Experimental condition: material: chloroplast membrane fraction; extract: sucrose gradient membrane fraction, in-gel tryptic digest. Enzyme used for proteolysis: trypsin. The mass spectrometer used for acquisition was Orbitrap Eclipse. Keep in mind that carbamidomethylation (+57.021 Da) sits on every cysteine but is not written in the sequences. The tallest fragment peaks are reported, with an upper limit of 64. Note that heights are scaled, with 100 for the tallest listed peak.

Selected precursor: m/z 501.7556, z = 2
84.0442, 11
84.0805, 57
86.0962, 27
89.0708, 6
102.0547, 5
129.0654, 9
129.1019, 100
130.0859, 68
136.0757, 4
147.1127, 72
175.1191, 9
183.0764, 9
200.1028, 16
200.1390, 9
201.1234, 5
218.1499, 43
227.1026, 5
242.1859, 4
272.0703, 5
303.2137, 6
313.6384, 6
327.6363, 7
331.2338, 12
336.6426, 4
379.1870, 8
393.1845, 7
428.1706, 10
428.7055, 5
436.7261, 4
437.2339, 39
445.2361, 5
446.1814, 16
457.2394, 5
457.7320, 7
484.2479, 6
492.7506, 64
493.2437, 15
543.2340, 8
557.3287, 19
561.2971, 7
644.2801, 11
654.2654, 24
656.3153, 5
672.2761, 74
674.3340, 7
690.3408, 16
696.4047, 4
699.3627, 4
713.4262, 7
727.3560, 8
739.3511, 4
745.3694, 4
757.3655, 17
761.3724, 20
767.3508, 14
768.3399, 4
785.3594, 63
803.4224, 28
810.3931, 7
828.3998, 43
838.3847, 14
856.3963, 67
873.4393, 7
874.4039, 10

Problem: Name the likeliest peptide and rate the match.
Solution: ECRPELAK
Confidence: very strong

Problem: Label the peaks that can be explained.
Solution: 129.1019 is y(1)-H2O, 672.2761 is b(5), 147.1127 is y(1), 130.0859 is y(1)-NH3, 856.3963 is b(7), 492.7506 is prec-H2O²⁺, 785.3594 is b(6), 84.0805 is imm K-NH3, 218.1499 is y(2), 828.3998 is a(7), 437.2339 is y(7)²⁺, 86.0962 is imm L/I, 654.2654 is b(5)-H2O, 557.3287 is y(5), 757.3655 is a(6), 446.1814 is b(3), 493.2437 is prec-NH3²⁺, 767.3508 is b(6)-H2O, 838.3847 is b(7)-H2O, 331.2338 is y(3), 84.0442 is imm E-H2O, 644.2801 is a(5), 428.1706 is b(3)-H2O, 200.1390 is y(2)-H2O, 543.2340 is b(4), 393.1845 is b(6)²⁺, 713.4262 is y(6), 327.6363 is b(5)-H2O²⁺, 227.1026 is PE internal, 201.1234 is y(2)-NH3, 102.0547 is a(1), 272.0703 is b(2)-H2O, 428.7055 is b(7)²⁺, 696.4047 is y(6)-NH3, 336.6426 is b(5)²⁺, 768.3399 is b(6)-NH3

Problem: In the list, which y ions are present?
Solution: y1, y2, y3, y5, y6 and y7.

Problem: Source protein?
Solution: Violaxanthin de-epoxidase (KIW84_030223, A0A9D4XP18, Pisum sativum), residues 136 to 143; the same sequence is also encoded elsewhere (other genes: 2).